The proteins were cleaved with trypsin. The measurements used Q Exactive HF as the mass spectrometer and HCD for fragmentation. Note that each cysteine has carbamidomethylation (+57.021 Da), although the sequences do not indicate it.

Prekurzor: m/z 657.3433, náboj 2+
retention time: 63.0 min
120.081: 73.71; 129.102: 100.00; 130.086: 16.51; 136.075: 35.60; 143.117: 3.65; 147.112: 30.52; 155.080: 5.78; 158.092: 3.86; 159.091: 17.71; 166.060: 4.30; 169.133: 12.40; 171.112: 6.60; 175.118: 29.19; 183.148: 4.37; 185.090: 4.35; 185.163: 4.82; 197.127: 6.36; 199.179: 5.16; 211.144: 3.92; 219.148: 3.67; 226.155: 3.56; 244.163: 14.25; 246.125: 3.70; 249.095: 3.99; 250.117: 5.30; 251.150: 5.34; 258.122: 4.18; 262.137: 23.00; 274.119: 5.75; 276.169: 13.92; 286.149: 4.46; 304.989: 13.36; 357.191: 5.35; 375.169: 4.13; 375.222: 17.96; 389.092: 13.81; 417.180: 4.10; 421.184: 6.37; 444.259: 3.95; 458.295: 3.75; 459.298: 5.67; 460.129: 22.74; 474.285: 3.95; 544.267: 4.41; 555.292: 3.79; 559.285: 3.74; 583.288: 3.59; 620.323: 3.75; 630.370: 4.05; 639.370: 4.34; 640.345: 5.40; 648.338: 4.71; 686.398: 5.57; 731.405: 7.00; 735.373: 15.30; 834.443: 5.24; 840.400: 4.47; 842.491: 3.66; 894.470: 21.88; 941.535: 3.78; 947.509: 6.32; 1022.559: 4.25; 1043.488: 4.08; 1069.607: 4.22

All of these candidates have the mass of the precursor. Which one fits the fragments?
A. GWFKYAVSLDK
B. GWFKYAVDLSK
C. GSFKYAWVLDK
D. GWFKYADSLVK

C, namely GSFKYAWVLDK. The counts of b and y ions that match are 3 for A, 1 for B, 9 for C and 1 for D.

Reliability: 99%
Labelled peaks: 120.081 [Imm-F], 129.102 [y1-H2O], 130.086 [y1-NH3], 136.075 [Imm-Y], 147.112 [y1], 159.091 [Imm-W], 262.137 [y2], 274.119 [b3-H2O], 357.191 [internal AWV], 375.222 [y3], 421.184 [internal YAW], 474.285 [y4], 555.292 [a5], 583.288 [b5], 620.323 [y10-NH3^2], 648.338 [p-H2O^2], 731.405 [y6], 840.400 [b7], 894.470 [y7], 1022.559 [y8]